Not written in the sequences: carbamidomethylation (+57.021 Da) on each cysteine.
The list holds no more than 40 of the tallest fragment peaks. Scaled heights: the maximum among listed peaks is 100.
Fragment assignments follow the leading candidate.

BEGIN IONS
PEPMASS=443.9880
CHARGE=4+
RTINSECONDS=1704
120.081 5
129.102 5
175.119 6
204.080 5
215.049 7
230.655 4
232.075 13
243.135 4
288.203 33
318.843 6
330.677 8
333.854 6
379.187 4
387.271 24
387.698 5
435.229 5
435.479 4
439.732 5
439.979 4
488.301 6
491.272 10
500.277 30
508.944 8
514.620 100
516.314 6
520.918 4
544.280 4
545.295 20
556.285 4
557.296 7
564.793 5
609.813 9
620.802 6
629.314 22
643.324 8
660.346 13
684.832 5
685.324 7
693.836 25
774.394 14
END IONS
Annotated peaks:
y1 175.119
y2 288.203
y3 387.271
y4 516.314
y9++ 557.296
y11++ 643.324
b4 488.301
b6 660.346
b6++ 330.677
b7 774.394
b7++ 387.698
b9++ 500.277
b9+++ 333.854
b10++ 564.793
b11++ 629.314
b12++ 693.836
b7-NH3++ 379.187
b9-H2O++ 491.272
b10-NH3++ 556.285
b11-NH3++ 620.802
b12-H2O++ 684.832
b12-NH3++ 685.324
prec-NH3++++ 439.732
imm(F) 120.081
prec-NH3++++ 13C 439.979
Best candidate: FRLAGDNPKEEEVLR
Match probability: 99%
PTMs: none; Monoisotopic mass: 1771.9217 Da; Error: +0.7 ppm; Matched intensity: 57%

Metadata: Sample conditions: run type: standard. The fragments were produced by HCD. These are synthetic peptides, not a digest.